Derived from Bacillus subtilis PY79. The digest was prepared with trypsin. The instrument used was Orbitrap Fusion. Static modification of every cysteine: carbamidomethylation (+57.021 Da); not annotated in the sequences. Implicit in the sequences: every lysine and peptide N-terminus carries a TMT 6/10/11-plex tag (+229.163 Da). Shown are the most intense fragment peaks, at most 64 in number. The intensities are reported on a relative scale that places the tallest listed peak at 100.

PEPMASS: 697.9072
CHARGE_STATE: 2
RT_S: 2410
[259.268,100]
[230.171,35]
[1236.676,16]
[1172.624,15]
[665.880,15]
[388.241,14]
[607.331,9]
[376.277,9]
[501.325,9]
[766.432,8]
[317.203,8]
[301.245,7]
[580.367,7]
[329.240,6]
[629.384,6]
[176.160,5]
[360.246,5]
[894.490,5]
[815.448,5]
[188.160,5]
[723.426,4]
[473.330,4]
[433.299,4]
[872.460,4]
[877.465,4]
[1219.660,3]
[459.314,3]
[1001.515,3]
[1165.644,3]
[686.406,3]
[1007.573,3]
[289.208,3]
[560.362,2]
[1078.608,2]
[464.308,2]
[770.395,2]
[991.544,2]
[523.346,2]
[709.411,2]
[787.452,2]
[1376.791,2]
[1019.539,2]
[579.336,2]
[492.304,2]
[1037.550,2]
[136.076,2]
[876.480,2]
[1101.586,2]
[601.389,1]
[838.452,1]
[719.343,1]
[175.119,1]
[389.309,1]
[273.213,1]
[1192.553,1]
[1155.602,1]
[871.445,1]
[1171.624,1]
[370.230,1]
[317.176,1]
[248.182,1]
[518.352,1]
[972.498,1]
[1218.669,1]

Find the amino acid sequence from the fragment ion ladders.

The neutral mass of the precursor (m/z 697.9072, 2+) is 1393.800 Da.

Starting from water plus a proton (19.018), the y series reads from the C-terminus:
y1 376.277: +357.259 = K(+229.16)
y2 523.346: +147.069 = F
y3 580.367: +57.021 = G
y4 709.411: +129.044 = E
y5 766.432: +57.021 = G
y6 894.490: +128.058 = Q
y7 1007.573: +113.083 = L/I
y8 1078.608: +71.035 = A
Remaining mass between the last y ion and MH+: 316.20 = S with the terminal +229.16

b ladder (N-terminus first), start = proton (1.007):
b1 317.203: +316.196 = S with the terminal +229.16
b2 388.241: +71.038 = A
b3 501.325: +113.084 = L/I
b4 629.384: +128.059 = Q
b5 686.406: +57.022 = G
b6 815.448: +129.042 = E
b8 1019.539: +204.091 = a mass that would fit F + G
MH+ less water exceeds the last b ion by 357.26, corresponding to K(+229.16)

The matched sequence, SAIQGEGFK, has a theoretical mass of 1393.797 Da. The ladders do not distinguish L from I.

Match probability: 0.99
Ions assigned: 230.171: whole tag; 388.241: b2; 376.277: y1; 501.325: b3; 766.432: y5; 317.203: b1; 580.367: y3; 629.384: b4; 360.246: a2; 894.490: y6; 815.448: b6; 473.330: a3; 877.465: y6-NH3; 686.406: b5; 1007.573: y7; 289.208: a1; 1078.608: y8; 991.544: a8; 523.346: y2; 709.411: y4; 787.452: a6; 1019.539: b8; 876.480: y6-H2O; 601.389: a4; 370.230: b2-H2O